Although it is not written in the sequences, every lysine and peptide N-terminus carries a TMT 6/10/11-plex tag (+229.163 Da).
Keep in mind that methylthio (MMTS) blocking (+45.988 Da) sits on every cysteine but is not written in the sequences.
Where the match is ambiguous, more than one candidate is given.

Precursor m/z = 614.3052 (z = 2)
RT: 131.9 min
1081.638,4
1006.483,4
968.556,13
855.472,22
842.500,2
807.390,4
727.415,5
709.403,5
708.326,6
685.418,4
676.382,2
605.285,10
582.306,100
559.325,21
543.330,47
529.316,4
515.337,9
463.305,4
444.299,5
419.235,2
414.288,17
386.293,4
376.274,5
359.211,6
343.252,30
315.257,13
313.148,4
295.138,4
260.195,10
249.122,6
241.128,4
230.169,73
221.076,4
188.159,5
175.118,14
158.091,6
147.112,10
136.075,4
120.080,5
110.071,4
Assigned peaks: 175.118 -> y1 | 343.252 -> b1 | 444.299 -> b2 | 559.325 -> b3 | 708.326 -> b4 | 807.390 -> b5 | 158.091 -> y1-NH3 | 605.285 -> y5-CH4SO | 315.257 -> a1 | 582.306 -> p-CH4SO²⁺ | 230.169 -> intact tag
Sequence: LTDCVVM[Oxidation]R (99%)
Backbone bonds with an ion: 6 of 7
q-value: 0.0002
Order taken from the database: V6-M7

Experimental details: Organisms in this study: Mus musculus and Rattus norvegicus. The proteins underwent trypsin digestion. Spectrometer: Q Exactive HF.